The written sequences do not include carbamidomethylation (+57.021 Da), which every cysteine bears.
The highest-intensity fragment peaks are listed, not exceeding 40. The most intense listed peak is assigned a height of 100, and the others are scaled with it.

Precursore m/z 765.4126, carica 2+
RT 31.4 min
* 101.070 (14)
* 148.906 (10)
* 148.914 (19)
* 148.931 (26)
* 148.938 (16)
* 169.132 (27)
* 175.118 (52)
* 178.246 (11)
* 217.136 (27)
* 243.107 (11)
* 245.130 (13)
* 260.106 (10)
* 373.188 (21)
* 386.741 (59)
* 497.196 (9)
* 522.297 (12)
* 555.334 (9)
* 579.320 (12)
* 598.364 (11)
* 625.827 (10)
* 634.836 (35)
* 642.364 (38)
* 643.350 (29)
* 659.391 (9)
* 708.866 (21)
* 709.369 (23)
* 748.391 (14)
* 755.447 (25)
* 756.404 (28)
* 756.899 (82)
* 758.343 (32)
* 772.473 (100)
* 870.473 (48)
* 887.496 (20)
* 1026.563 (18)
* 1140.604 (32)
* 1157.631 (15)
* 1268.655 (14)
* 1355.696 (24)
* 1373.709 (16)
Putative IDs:
  LMQNGVDISQIRR, 0.99
Mods: none
Molecular formula: C63H112N22O20S
Theoretical neutral mass: 1528.8144 Da
Precursor error: -2.4 ppm
Share of listed intensity explained: 83%
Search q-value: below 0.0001
Residues whose order the peaks leave open: G5-V6, S9-R12
Interpreted peaks:
175.12 → y1+
659.39 → y5+
772.47 → y6+
386.74 → y6++
887.50 → y7+
522.30 → y9++
1157.63 → y10+
579.32 → y10++
643.35 → y11++
708.87 → y12++
245.13 → b2+
373.19 → b3+
758.34 → b7+
1355.70 → b12+
555.33 → y4-NH3+
642.36 → y5-NH3+
755.45 → y6-NH3+
870.47 → y7-NH3+
1026.56 → y9-NH3+
1140.60 → y10-NH3+
1268.66 → y11-NH3+
634.84 → y11-NH3++
217.14 → a2+
756.40 → p-H2O++
756.90 → p-NH3++
243.11 → int. QN
260.11 → int. MQ
101.07 → imm(Q)
709.37 → y12++ isotope

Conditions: This sample is of Prevotella intermedia ATCC 25611 = DSM 20706 origin. Conditions of this sample: strain: ATCC 25611. Cleavage enzyme: trypsin. Measurements were performed with Orbitrap Fusion Lumos as the instrument.